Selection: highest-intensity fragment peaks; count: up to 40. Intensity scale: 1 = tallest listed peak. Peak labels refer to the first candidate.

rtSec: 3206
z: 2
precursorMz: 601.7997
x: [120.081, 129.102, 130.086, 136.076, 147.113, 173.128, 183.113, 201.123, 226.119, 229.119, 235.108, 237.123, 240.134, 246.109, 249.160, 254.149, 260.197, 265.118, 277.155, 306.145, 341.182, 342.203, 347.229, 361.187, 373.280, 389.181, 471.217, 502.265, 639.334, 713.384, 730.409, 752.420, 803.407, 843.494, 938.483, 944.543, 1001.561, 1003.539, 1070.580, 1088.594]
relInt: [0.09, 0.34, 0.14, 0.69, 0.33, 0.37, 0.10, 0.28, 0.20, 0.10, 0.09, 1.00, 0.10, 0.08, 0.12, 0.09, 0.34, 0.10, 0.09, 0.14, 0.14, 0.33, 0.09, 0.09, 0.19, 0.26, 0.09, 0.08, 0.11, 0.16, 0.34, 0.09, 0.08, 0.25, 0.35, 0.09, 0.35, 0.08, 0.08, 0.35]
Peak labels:
147.11,y1
347.23,y3
639.33,y5
752.42,y6
938.48,y8
265.12,b2
129.10,y1-H2O
130.09,y1-NH3
237.12,a2
136.08,imm Y
Rank 1: TYGEIYELSK
How sure: 98%
Could also be: none in contention
Mods: none
Monoisotopic mass: 1201.5867 Da
Precursor mass error: -1.5 ppm
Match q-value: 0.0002
Organism: Fervidobacterium pennivorans
Probably co-isolated: LSGTIQNDILK (2+), giving b2 201.12, y2 260.20, y3 373.28, y6 730.41, y7 843.49, y8 944.54, y9 1001.56, y10 1088.59

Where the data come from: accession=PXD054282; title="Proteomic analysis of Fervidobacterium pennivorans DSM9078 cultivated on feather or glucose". Biological source: Fervidobacterium pennivorans DSM 9078. Recorded for this sample: strain: DSM 9078; genome: CP003260. Enzyme: trypsin. What were the spectra measured on? Orbitrap Exploris 480.